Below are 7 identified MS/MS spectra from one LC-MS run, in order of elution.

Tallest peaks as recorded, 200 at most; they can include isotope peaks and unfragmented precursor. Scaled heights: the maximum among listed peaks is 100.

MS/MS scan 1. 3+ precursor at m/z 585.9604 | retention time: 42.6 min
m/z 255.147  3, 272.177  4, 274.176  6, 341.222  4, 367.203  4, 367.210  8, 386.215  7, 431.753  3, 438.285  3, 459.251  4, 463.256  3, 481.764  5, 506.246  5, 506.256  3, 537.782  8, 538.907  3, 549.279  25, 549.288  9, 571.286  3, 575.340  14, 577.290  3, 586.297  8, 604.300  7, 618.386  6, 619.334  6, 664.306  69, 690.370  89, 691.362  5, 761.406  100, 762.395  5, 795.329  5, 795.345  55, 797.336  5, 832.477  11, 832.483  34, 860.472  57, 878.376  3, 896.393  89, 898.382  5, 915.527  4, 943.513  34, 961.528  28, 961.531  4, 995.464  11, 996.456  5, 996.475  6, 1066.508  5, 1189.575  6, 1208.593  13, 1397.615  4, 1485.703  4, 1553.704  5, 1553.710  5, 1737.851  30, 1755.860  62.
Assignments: 761.41 b7, 896.39 y7, 690.37 b6, 664.31 y5, 1755.86 parent, 860.47 b8, 795.35 y6, 943.51 b9-H2O, 961.53 b9, 549.28 y4, 575.34 b5, 995.46 y8, 832.48 a8, 537.78 b10-H2O++, 386.22 y3, 604.30 b11++, 996.48 y8 isotope, 1189.58 b11-H2O, 506.25 internal RPHD, 1066.51 y9, 1397.62 y12-H2O, 878.38 y7-H2O, 438.29 b4, 255.15 y2-NH3
Possible identities:
1. ALRPHDAVTMDYNPR (confidence 0.99)
PTMs: none
Chemical formula: C75H118N24O23S
Matched intensity: 77%
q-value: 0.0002
Order not shown by the fragments: A1-P4, N13-R15

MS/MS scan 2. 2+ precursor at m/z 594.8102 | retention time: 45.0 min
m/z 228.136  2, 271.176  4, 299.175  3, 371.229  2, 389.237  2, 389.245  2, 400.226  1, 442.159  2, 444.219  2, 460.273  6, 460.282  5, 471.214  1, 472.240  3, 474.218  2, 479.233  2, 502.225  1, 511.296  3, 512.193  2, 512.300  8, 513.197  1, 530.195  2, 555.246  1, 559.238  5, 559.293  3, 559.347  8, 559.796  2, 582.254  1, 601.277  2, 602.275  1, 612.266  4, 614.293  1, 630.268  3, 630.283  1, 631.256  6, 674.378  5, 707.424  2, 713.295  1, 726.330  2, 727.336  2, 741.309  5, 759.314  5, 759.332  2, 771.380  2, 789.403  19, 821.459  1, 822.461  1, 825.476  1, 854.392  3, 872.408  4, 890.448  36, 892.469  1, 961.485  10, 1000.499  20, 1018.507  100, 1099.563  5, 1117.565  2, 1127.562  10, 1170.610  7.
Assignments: 1018.51 y10, 890.45 y8, 1000.50 y10-H2O, 789.40 y7, 961.49 y9, 559.35 y5, 460.27 y4, 674.38 y6, 1099.56 y11-H2O, 612.27 b7-H2O, 271.18 a4, 630.27 b7, 472.24 y9-H2O++, 299.18 b4, 559.29 y11++, 1117.57 y11, 228.14 b3, 371.23 y3-H2O, 559.80 y11++ isotope, 389.24 y3, 771.38 y7-H2O, 400.23 b5, 602.28 a7
Possible identities:
1. AVGATDDVAELK (confidence 0.99)
PTMs: none
Chemical formula: C50H85N13O20
Matched intensity: 71%
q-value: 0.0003
Order not shown by the fragments: E10-K12

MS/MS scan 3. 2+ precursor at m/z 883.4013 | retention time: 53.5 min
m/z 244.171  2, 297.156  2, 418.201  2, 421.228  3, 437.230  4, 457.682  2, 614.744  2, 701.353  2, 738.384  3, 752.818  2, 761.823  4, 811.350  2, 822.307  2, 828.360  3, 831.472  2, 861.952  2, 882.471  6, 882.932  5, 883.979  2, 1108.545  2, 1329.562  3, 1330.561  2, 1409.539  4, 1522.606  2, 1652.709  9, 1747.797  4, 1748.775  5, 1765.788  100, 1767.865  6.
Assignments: 1765.79 parent, 1652.71 y13, 437.23 b3, 761.82 b12++, 738.38 y6, 1329.56 y11, 752.82 b12-H2O++, 1522.61 b12, 1330.56 y11 isotope, 418.20 y7-H2O++, 244.17 y2
Possible identities:
1. LHWTMDEDELHDPK (confidence 0.90)
PTMs: none
Chemical formula: C77H112N20O26S
Matched intensity: 71%
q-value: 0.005
Order not shown by the fragments: H2-W3, T4-D8, E9-D12, P13-K14

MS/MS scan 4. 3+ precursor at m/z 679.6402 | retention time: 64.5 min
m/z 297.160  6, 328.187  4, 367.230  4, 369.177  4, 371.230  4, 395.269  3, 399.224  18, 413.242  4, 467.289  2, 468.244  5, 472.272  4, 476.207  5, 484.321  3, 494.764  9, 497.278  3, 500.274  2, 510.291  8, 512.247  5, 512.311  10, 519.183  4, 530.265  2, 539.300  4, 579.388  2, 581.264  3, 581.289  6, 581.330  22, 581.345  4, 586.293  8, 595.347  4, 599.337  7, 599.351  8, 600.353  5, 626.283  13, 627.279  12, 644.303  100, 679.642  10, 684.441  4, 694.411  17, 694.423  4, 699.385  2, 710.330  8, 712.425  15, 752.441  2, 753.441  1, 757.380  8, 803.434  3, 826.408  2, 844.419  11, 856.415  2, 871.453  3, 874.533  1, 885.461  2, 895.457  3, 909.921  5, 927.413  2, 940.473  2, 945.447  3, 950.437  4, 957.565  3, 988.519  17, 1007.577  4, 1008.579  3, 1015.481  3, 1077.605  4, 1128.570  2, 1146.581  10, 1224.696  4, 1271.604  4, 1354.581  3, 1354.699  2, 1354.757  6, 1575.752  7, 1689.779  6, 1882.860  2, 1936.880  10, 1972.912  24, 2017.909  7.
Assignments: 679.64 parent+++, 586.29 y6, 710.33 y12++, 1575.75 y14, 581.29 y10++, 1689.78 y15, 909.92 y16++, 519.18 b5, 945.45 y17++, 699.39 y7, 885.46 y8
Possible identities:
1. M[+15.9949]AENGVEEFEWLHSSAGK (confidence 0.90)
PTMs: oxidation on M1
Chemical formula: C88H129N23O31S
Matched intensity: 11%
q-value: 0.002
Order not shown by the fragments: F9-E10, H13-K18

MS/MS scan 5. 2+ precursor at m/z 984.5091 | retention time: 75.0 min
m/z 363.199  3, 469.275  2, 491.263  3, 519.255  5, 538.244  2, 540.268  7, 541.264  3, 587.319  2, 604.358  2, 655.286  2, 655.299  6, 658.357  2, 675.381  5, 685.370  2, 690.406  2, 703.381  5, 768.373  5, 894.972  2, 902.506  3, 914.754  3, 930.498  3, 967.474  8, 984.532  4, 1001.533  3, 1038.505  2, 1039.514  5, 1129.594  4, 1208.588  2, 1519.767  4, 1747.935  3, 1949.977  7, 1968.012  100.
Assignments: 1968.01 parent, 967.47 y9, 540.27 y4, 703.38 b8, 768.37 y6, 675.38 a8, 519.26 b6, 1129.59 b14, 491.26 a6, 1001.53 b12, 1747.94 y19, 930.50 b11, 902.51 a11, 685.37 b8-H2O, 1038.51 y10, 655.29 y5, 1208.59 y12
Possible identities:
1. YGGLGALAGAVAGAAIDHNNR (confidence 0.90)
PTMs: none
Chemical formula: C84H134N28O27
Matched intensity: 77%
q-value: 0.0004
Order not shown by the fragments: Y1-G2, G3-A6, L7-A8, A10-V11, G13-A14, H18-R21

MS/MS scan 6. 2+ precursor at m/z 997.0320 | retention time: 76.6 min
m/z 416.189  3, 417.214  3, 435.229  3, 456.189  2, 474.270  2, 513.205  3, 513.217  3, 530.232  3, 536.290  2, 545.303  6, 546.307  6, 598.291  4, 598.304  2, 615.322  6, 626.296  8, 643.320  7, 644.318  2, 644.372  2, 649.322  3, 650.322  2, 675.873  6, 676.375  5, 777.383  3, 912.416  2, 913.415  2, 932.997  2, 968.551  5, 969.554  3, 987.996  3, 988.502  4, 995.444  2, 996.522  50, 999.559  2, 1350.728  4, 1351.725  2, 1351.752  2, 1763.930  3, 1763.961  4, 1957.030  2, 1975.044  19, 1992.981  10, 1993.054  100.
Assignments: 626.30 b6-NH3, 643.32 b6, 615.32 a6, 675.87 y13++, 676.38 y13++ isotope, 968.55 y9, 1350.73 y13, 1763.93 y17, 969.55 y9 isotope, 513.21 b5-NH3, 530.23 b5, 416.19 b3, 644.32 b6 isotope, 933.00 y18++, 912.42 b9, 1351.73 y13 isotope, 456.19 b4-NH3, 913.42 b9 isotope
Possible identities:
1. QTWGGLPGDLGPQQVAQLK (confidence 0.90)
PTMs: none
Chemical formula: C89H141N25O27
Matched intensity: 22%
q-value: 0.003
Order not shown by the fragments: P7-D9, G11-K19

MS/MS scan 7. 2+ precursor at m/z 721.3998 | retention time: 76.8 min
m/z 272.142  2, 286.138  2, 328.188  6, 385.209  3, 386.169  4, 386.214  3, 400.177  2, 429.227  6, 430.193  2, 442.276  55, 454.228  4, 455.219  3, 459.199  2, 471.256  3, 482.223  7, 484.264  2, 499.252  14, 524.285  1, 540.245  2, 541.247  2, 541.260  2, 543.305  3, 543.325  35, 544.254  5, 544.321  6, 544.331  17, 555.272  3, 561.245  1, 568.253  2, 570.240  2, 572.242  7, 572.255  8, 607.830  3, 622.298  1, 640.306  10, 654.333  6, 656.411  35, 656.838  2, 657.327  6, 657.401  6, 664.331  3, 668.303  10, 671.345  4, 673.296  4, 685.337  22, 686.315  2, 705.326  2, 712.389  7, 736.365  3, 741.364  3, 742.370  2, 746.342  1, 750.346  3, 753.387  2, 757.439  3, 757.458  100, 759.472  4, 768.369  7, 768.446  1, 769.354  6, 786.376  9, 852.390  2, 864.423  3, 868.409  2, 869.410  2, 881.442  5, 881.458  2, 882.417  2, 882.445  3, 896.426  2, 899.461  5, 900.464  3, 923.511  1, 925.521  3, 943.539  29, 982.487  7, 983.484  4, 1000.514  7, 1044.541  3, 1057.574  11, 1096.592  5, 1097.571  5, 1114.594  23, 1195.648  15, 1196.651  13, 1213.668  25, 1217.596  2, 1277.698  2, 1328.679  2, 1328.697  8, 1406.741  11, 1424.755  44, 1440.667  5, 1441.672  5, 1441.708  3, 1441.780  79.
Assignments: 757.46 y7, 1441.78 parent, 442.28 y4, 656.41 y6, 543.33 y5, 943.54 y8, 1213.67 y11, 1114.59 y10, 685.34 b6, 544.33 y5 isotope, 1195.65 y11-H2O, 499.25 b5, 1196.65 y11-H2O isotope, 1057.57 y9, 668.30 b6-NH3, 786.38 b7, 1328.70 y12, 482.22 b5-NH3, 982.49 b9-H2O, 768.37 b7-H2O, 712.39 parent-H2O++, 1000.51 b9, 328.19 b3, 769.35 b7-NH3, 899.46 b8, 1097.57 b10, 1096.59 y10-H2O, 386.17 internal DVGN, 983.48 b9-H2O isotope, 385.21 b4, 900.46 b8 isotope, 925.52 y8-H2O, 471.26 a5, 881.46 b8-H2O, 459.20 internal GNWT
Possible identities:
1. IDVGNWTITPGIR (confidence 0.99)
PTMs: none
Chemical formula: C65H104N18O19
Matched intensity: 71%
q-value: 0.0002
Order not shown by the fragments: G11-R13

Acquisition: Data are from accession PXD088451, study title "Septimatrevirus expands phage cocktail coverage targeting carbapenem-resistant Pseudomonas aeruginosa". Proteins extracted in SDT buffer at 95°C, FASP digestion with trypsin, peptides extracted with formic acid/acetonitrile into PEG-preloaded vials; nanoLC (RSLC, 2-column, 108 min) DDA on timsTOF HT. The proteins had been digested by trypsin. Analysis was carried out on timsTOF HT.